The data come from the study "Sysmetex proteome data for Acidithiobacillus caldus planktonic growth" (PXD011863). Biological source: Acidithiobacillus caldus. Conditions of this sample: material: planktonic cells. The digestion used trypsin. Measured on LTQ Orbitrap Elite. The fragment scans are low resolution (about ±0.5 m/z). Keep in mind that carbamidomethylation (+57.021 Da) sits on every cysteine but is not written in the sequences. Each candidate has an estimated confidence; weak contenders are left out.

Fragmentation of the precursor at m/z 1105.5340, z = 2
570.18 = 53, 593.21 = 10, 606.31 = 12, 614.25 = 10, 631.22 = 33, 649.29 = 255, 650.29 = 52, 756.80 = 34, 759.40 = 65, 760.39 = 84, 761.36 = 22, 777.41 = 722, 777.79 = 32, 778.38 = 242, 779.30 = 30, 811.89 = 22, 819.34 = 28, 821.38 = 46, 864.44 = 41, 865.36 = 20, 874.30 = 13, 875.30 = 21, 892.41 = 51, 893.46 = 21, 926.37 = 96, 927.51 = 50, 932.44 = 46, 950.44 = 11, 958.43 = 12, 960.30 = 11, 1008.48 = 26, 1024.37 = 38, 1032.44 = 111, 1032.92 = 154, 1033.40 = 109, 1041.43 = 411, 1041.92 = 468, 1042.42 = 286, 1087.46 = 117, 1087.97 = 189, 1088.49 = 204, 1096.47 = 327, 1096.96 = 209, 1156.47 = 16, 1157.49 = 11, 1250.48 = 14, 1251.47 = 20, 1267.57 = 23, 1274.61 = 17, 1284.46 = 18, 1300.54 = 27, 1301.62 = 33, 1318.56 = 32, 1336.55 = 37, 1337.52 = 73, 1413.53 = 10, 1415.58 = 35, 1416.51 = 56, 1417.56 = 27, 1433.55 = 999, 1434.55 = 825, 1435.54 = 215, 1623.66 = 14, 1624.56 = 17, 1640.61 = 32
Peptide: HGFIDRAEQYTN[Deamidated]SQGTTRK
Reliability: 98%
Mods: deamidation on N12; Chemical formula: C93H144N30O33; Monoisotopic mass: 2209.0512 Da; Error: +1.0 ppm; Explained intensity: 52%; Neutral mass: 2209.053 Da
Ion assignments: 1433.55 [b12] | 1434.55 [b12+i] | 777.41 [y7] | 1096.47 [parent-H2O^2] | 1032.92 [b18^2] | 926.37 [b8] | 760.39 [y7-NH3] | 759.40 [y7-H2O] | 1416.51 [b12-NH3] | 570.18 [b5] | 892.41 [y8] | 927.51 [b8+i] | 1415.58 [b12-H2O] | 1301.62 [b11-NH3] | 1318.56 [b11] | 1640.61 [y14] | 1417.56 [b12-NH3+i] | 1300.54 [b11-H2O] | 1008.48 [y17^2] | 1267.57 [y11-NH3] | 761.36 [y7-NH3+i] | 811.89 [y14-H2O^2] | 893.46 [y8+i] | 875.30 [y8-NH3]